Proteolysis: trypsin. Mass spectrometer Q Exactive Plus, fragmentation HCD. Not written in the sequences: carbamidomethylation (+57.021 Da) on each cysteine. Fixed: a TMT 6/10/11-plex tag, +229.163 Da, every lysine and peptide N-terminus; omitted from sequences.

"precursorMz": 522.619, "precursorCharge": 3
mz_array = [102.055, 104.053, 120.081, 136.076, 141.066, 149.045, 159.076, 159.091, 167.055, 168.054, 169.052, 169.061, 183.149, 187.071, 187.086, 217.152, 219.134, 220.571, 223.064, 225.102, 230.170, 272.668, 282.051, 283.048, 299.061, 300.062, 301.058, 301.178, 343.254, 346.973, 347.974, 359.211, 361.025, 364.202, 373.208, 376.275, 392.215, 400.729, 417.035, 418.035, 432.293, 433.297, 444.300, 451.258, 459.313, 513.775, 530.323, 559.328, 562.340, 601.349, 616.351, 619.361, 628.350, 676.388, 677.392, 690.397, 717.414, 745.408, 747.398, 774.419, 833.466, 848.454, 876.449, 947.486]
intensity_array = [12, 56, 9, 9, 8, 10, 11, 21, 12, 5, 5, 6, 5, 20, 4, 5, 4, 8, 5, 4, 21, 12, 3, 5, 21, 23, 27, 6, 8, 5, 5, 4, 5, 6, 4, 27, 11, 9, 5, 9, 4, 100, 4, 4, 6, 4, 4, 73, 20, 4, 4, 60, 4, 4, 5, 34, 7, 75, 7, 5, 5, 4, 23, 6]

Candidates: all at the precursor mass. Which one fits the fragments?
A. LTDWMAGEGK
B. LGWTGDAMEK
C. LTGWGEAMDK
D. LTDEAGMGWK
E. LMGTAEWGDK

Option A. Tally of matched b and y ions: 12 for A, 2 for B, 3 for C, 5 for D and 2 for E.

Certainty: 99%
Peak assignments: 102.055: E immonium | 104.053: M immonium | 159.076: internal GE-CO | 159.091: W immonium | 169.061: internal GE-H2O | 187.071: internal GE | 217.152: y2^2 | 230.170: intact tag | 272.668: y3-H2O^2 | 301.178: y4-H2O^2 | 343.254: b1 | 376.275: y1 | 433.297: y2 | 444.300: b2 | 559.328: b3 | 562.340: y3 | 601.349: y4-H2O | 619.361: y4 | 690.397: y5 | 717.414: a4 | 745.408: b4 | 848.454: a5 | 876.449: b5 | 947.486: b6